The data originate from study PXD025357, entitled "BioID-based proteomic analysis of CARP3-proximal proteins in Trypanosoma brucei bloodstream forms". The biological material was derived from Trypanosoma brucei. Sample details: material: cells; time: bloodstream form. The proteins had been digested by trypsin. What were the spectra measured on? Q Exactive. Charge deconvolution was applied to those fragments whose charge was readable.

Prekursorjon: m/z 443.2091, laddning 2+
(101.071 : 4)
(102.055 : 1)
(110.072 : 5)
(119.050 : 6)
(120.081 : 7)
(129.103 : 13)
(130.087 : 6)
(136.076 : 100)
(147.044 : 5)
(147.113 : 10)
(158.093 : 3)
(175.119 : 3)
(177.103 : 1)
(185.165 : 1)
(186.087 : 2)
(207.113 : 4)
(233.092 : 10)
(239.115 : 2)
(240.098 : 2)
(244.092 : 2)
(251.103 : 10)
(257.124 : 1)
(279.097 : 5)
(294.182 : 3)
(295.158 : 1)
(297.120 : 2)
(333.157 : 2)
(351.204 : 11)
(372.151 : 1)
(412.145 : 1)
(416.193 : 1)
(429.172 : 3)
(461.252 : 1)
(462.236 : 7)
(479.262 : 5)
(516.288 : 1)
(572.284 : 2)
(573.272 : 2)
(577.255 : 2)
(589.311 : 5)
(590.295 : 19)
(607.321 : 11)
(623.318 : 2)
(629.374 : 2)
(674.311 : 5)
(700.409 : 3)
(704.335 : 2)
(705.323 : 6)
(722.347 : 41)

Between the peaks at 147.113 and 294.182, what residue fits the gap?
The two peaks differ by 147.069; this matches phenylalanine (F), residue mass 147.068.

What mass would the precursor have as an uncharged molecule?
884.404 Da; that is (m/z − 1.00728) times 2.

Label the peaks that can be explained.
{"147.113": "y1 +K", "294.182": "y2 +F", "351.204": "y3 +G", "479.262": "y4 +Q", "607.321": "y5 +Q", "722.347": "y6 +D", "279.097": "b2 +YD", "129.103": "y1-H2O", "130.087": "y1-NH3", "461.252": "y4-H2O", "462.236": "y4-NH3", "590.295": "y5-NH3", "704.335": "y6-H2O", "705.323": "y6-NH3", "251.103": "a2", "158.093": "QG-CO internal", "186.087": "QG internal", "244.092": "DQ internal", "257.124": "QQ internal", "333.157": "QGF internal", "372.151": "DQQ internal", "429.172": "DQQG internal", "101.071": "imm. Q", "120.081": "imm. F", "136.076": "imm. Y"}

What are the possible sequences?
1. YDQQGFK, 0.99

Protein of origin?
Calpain, putative cysteine peptidase, Clan CA, family C2, putative (TB927.1.2120, Q4GZ09), residues 419 to 425.